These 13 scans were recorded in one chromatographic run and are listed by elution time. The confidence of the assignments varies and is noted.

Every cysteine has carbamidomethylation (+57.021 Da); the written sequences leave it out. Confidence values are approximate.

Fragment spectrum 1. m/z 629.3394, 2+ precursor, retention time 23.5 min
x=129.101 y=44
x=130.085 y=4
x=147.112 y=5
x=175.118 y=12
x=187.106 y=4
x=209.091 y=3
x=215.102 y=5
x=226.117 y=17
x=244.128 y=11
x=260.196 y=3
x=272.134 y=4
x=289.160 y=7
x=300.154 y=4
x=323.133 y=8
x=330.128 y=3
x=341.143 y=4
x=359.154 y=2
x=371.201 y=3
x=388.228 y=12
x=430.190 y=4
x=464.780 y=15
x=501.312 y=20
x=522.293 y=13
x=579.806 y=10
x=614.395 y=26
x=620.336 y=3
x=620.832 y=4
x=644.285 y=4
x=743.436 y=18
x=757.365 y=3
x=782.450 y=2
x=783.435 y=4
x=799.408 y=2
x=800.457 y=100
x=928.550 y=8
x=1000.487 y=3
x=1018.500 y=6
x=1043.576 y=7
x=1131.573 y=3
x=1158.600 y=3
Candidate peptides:
#1 VDDKGEIIVNR (firm)
Modifications: none | Explained intensity: 76% | Specificity: one end was not made by the enzyme
Marked peaks: y1 175.118, y2 289.160, y3 388.228, y4 501.312, y5 614.395, y6 743.436, y7 800.457, y8 928.550, y8++ 464.780, y9 1043.576, y9++ 522.293, y10 1158.600, y10++ 579.806, b2 215.102, b3 330.128, b6 644.285, b7 757.365, y2-NH3 272.134, y3-NH3 371.201, y7-H2O 782.450, y7-NH3 783.435, a2 187.106, parent-H2O++ 620.336, parent-NH3++ 620.832, internal-DK 244.128, internal-GEI 300.154, internal-DDK 359.154, internal-DKGE 430.190

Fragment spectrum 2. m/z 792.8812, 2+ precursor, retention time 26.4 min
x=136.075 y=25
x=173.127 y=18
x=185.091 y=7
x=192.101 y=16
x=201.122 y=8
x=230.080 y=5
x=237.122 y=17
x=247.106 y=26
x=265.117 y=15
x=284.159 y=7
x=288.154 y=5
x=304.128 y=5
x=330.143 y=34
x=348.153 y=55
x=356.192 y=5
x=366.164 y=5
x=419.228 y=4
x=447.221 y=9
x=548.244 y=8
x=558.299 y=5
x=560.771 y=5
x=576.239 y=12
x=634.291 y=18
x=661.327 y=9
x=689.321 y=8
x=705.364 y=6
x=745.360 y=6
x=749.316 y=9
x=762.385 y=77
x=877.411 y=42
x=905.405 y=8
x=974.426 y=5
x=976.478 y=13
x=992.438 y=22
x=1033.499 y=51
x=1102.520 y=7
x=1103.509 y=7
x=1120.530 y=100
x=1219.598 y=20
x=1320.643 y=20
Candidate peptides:
#1 YTTVSGVDGFD[-18.0106]GTRK (tentative)
#2 YTTVSGVDGFDGT[-18.0106]RK (speculative)
Marked peaks, assuming the first: y5 558.299, y6 705.364, y7 762.385, y8 877.411, y9 976.478, y10 1033.499, y11 1120.530, y11++ 560.771, y12 1219.598, y13 1320.643, b2 265.117, b3 366.164, y7-NH3 745.360, y11-H2O 1102.520, y11-NH3 1103.509, b2-H2O 247.106, b3-H2O 348.153, b4-H2O 447.221, a2 237.122, internal-TV-CO 173.127, internal-TV 201.122, internal-TVS 288.154, immonium Y 136.075

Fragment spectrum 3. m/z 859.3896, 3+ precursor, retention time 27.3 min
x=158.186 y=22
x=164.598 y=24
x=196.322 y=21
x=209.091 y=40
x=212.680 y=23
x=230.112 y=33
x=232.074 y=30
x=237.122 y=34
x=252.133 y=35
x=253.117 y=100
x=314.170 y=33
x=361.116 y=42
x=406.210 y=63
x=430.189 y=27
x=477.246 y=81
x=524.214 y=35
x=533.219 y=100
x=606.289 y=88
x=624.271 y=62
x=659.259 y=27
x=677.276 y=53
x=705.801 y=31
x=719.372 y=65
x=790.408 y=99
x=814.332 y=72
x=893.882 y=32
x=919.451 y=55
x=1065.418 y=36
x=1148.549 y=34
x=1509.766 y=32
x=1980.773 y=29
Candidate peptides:
#1 [+26.0157]-DKYEDHHNVTYTQEAIEACVK (good)
Modifications: an acetaldehyde adduct on the N-terminus | Explained intensity: 82%
Marked peaks: y3 406.210, y4 477.246, y5 606.289, y6 719.372, y7 790.408, y8 919.451, y10 1148.549, b5 677.276, b6 814.332, b8++ 533.219, b14++ 893.882, b2-H2O 252.133, b2-NH3 253.117, b5-H2O 659.259, b8-H2O++ 524.214, b10-H2O++ 624.271, b11-H2O++ 705.801, internal-TQ 230.112, internal-AC 232.074, internal-EAI 314.170, internal-EAC 361.116, internal-TQEA 430.189

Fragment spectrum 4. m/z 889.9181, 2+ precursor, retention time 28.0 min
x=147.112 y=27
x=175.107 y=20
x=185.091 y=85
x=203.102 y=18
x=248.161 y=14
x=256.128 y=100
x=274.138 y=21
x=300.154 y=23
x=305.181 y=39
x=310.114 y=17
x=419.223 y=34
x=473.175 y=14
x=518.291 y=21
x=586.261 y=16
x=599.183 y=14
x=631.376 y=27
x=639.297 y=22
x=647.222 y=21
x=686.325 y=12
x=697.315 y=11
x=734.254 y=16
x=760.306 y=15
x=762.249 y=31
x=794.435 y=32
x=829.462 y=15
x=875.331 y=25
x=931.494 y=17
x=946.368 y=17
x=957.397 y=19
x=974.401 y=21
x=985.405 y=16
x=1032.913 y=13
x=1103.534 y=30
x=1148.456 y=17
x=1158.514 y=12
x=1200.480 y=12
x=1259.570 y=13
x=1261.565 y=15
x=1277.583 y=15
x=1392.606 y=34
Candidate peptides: unknown

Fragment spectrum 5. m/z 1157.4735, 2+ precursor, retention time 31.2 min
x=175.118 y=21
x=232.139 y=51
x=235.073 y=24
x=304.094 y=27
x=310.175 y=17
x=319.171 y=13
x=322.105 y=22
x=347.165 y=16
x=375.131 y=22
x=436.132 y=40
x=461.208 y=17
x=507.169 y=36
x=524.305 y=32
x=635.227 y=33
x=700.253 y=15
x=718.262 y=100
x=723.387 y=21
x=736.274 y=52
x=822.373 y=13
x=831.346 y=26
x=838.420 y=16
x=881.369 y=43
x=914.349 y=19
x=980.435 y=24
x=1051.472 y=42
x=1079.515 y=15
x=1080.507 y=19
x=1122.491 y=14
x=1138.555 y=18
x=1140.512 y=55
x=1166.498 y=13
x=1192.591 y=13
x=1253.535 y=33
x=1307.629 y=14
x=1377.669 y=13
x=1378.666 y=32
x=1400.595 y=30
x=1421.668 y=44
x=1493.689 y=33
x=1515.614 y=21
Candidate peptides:
#1 AM[+31.9898]SAYDKDFSDAVYGAENDGR (good)
Modifications: dioxidation on M2 | Explained intensity: 38%
Marked peaks: y1 175.118, y2 232.139, y3 347.165, y4 461.208, y8 881.369, y9 980.435, y10 1051.472, y11 1166.498, y12 1253.535, y13 1400.595, y14 1515.614, b2 235.073, b3 322.105, b8 914.349, b3-H2O 304.094, b4-H2O 375.131

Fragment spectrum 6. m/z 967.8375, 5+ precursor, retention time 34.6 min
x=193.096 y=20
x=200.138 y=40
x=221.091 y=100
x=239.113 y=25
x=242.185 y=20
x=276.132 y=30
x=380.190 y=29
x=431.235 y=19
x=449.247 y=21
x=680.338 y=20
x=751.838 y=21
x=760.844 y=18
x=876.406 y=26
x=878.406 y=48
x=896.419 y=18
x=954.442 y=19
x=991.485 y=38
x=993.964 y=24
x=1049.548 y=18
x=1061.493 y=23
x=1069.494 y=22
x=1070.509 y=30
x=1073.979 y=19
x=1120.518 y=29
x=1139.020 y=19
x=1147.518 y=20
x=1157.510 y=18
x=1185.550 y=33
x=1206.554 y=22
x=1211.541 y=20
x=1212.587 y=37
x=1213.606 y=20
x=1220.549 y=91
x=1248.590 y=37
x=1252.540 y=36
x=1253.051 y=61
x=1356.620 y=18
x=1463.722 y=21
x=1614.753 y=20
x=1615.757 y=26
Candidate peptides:
#1 YGADSFQPIHTPAEGEEFLLKPM[+15.9949]NCPHHCEIYN[+0.9840]VRPWSYK (tentative)
Marked peaks: y5 680.338, y9 1213.606, y12 1615.757, y15++ 993.964, y16++ 1073.979, y19++ 1253.051, y20+++ 878.406, b2 221.091, a2 193.096, internal-PIHT 449.247

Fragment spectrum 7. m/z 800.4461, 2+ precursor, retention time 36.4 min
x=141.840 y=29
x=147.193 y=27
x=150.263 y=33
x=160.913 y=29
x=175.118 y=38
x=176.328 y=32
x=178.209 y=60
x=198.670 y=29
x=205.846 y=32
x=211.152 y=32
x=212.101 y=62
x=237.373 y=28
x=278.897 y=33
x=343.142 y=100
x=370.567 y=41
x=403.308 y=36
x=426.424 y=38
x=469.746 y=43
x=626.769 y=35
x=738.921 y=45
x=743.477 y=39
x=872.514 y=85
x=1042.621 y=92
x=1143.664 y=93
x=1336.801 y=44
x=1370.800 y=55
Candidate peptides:
#1 MPNLTGIEVVEKLR at M+1 (firm)
Modifications: none | Explained intensity: 47%
Marked peaks: y1 175.118, y6 743.477, y7 872.514, y9 1042.621, y10 1143.664, y12 1370.800, b3 343.142, internal-PN 212.101

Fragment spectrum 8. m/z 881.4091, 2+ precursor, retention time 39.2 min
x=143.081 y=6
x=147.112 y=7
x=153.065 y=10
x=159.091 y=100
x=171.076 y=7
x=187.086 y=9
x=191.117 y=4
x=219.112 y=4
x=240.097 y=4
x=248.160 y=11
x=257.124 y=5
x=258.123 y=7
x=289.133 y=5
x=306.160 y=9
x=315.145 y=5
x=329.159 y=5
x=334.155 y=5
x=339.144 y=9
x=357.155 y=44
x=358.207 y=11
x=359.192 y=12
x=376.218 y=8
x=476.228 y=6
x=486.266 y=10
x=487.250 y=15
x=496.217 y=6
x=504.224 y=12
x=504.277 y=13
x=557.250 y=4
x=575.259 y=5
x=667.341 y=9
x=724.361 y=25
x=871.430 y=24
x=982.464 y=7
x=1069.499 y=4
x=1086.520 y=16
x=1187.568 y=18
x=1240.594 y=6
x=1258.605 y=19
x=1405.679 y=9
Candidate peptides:
#1 [+42.0106]-GAWFATSQFGYQQTK (good)
Modifications: acetylation on the N-terminus | Explained intensity: 95%
Marked peaks: y1 147.112, y2 248.160, y3 376.218, y4 504.277, y5 667.341, y6 724.361, y7 871.430, y9 1086.520, y10 1187.568, y11 1258.605, y12 1405.679, b2 171.076, b3 357.155, b4 504.224, b5 575.259, y3-H2O 358.207, y3-NH3 359.192, y4-H2O 486.266, y4-NH3 487.250, y8-NH3 982.464, y9-NH3 1069.499, y11-H2O 1240.594, b2-H2O 153.065, b3-H2O 339.144, b5-H2O 557.250, a2 143.081, a3 329.159, a4 476.228, internal-FA-CO 191.117, internal-FA 219.112, internal-QQ 257.124, internal-AW 258.123, internal-WF-CO 306.160, internal-WF 334.155, internal-QFGY 496.217, immonium W 159.091

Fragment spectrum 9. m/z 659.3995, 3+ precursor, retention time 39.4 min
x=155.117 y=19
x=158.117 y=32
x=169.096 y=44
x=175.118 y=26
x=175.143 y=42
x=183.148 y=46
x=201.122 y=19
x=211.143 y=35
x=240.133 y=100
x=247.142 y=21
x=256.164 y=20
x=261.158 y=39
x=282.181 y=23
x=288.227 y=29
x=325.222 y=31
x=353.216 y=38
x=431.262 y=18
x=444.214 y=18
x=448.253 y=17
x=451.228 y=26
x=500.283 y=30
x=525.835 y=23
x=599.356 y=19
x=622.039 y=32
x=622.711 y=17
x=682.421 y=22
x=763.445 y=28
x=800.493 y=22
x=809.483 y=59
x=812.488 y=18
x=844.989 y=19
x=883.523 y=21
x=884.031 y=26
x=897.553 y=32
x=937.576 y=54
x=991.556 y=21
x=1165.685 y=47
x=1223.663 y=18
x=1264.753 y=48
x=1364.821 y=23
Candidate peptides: none found

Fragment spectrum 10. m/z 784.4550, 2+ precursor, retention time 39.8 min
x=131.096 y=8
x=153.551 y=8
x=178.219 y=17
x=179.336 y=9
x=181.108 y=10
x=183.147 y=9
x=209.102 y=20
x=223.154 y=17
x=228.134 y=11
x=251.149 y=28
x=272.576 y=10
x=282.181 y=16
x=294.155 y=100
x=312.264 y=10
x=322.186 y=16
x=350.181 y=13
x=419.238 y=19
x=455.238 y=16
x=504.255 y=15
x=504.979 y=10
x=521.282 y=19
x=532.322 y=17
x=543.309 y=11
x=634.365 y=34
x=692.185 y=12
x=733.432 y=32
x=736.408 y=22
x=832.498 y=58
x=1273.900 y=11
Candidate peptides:
#1 VGHINLVVPIAHIW (good)
Modifications: none | Explained intensity: 78% | Specificity: one end was not made by the enzyme
Marked peaks: y3 455.238, y6 736.408, b3 294.155, b5 521.282, b6 634.365, b7 733.432, b8 832.498, b5-NH3 504.255, internal-AH-CO 181.108, internal-AH 209.102, internal-HI-CO 223.154, internal-IN 228.134, internal-HI 251.149, internal-PIA 282.181, internal-IAH 322.186, internal-PIAH 419.238, internal-PIAHI 532.322

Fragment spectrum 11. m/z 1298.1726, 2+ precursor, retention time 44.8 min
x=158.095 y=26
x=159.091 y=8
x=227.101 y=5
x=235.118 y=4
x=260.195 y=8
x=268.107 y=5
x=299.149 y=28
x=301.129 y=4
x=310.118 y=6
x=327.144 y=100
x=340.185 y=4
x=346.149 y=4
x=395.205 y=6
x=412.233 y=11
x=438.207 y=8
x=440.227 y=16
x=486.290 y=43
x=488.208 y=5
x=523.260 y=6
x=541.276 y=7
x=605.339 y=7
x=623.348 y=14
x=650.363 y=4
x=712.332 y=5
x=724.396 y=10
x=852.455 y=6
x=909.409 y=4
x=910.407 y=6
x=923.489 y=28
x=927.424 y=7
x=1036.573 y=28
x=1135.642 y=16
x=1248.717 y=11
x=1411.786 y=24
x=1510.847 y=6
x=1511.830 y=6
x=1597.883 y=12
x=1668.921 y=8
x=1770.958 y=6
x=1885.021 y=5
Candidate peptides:
#1 [+26.0157]-NWITNGNTASVYLVIAQTHPELK (good)
Modifications: an acetaldehyde adduct on the N-terminus | Explained intensity: 86%
Marked peaks: y2 260.195, y4 486.290, y5 623.348, y6 724.396, y7 852.455, y8 923.489, y9 1036.573, y10 1135.642, y11 1248.717, y12 1411.786, y13 1510.847, y14 1597.883, y15 1668.921, b2 327.144, b3 440.227, b4 541.276, b6 712.332, b8 927.424, y5-H2O 605.339, b2-NH3 310.118, b4-H2O 523.260, b8-H2O 909.409, b8-NH3 910.407, a2 299.149, a3 412.233, internal-PE 227.101, internal-HP 235.118, internal-PEL 340.185, internal-AQTH 438.207, immonium W 159.091

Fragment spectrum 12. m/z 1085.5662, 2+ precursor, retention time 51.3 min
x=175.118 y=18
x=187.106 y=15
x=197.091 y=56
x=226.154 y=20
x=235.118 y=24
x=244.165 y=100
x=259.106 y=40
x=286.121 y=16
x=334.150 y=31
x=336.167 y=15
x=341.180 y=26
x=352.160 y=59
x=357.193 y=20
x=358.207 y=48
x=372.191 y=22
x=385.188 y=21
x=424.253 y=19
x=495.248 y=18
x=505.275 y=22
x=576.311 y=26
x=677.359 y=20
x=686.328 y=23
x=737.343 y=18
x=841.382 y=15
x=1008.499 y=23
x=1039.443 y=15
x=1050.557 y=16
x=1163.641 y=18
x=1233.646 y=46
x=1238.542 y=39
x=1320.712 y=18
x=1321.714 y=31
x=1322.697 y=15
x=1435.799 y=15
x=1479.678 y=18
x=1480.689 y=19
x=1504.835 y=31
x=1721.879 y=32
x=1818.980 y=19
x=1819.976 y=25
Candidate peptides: not identified

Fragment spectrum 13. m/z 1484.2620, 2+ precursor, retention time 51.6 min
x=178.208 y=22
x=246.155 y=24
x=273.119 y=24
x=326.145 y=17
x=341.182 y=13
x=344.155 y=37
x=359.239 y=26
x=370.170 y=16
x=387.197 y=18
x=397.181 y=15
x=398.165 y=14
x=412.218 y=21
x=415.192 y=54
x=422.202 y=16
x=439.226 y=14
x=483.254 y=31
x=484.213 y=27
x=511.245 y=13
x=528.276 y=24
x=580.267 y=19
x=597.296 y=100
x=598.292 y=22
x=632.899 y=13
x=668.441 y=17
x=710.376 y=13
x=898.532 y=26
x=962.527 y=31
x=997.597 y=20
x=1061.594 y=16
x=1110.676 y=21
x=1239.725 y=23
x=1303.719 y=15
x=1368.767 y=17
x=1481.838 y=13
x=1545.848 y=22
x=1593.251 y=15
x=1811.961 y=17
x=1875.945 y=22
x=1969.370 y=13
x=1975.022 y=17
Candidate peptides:
#1 AASNAISIVTYNSEIEELVTEM[+15.9949]LIIAR at M+1 (good)
Modifications: oxidation on M22 | Explained intensity: 72%
Marked peaks: y2 246.155, y3 359.239, y8 962.527, y9 1061.594, y11 1303.719, y13 1545.848, y16 1875.945, b4 344.155, b5 415.192, b6 528.276, y6-CH4SO 668.441, y8-CH4SO 898.532, y9-CH4SO 997.597, y10-CH4SO 1110.676, y11-CH4SO 1239.725, y12-CH4SO 1368.767, y16-CH4SO 1811.961, y17-CH4SO 1975.022, b4-H2O 326.145, b5-H2O 397.181, b5-NH3 398.165, b6-NH3 511.245, b7-H2O 597.296, b8-H2O 710.376, a5 387.197, internal-ASN 273.119

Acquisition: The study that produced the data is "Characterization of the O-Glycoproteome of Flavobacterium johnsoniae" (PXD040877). Source organism: Flavobacterium johnsoniae UW101. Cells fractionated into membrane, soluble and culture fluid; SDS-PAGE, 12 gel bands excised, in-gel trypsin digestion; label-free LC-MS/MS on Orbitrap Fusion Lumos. Protease used: trypsin. Acquisition was done on Orbitrap Fusion Lumos.